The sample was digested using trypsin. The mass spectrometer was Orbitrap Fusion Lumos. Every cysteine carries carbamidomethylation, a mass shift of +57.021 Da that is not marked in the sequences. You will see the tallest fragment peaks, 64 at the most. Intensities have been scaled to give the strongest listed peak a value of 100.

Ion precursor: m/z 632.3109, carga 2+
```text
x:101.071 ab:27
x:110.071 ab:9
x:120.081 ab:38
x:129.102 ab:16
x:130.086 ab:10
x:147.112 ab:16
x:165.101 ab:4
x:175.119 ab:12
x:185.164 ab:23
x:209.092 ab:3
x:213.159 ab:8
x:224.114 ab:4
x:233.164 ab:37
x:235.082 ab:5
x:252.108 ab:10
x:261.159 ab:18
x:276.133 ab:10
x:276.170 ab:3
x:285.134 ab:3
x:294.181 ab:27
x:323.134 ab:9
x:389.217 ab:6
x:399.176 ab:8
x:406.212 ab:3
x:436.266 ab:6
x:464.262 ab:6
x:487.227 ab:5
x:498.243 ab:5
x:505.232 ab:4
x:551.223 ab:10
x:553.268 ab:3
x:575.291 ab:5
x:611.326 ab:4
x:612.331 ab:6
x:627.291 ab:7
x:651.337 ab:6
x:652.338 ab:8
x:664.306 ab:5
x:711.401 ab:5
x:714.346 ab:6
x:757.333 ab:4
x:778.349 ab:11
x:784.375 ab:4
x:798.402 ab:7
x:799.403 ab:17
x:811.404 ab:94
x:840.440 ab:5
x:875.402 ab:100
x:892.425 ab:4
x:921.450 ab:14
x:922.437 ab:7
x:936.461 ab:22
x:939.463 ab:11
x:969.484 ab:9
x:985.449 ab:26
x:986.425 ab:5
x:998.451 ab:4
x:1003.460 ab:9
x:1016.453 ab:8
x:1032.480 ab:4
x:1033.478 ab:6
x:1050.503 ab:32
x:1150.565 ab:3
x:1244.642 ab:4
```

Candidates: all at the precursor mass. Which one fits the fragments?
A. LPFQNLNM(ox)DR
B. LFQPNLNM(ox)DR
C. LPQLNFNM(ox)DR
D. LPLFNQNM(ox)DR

B, namely LFQPNLNM(ox)DR. How many b and y ions match? 4 for A, 8 for B, 2 for C and 2 for D.

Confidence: 0.99
Ion assignments: 175.119: y1, 551.223: y4, 664.306: y5, 778.349: y6, 875.402: y7, 1003.460: y8, 261.159: b2, 389.217: b3, 487.227: y4-CH4SO, 714.346: y6-CH4SO, 811.404: y7-CH4SO, 939.463: y8-CH4SO, 985.449: y8-H2O, 986.425: y8-NH3, 233.164: a2, 101.071: immonium Q, 120.081: immonium F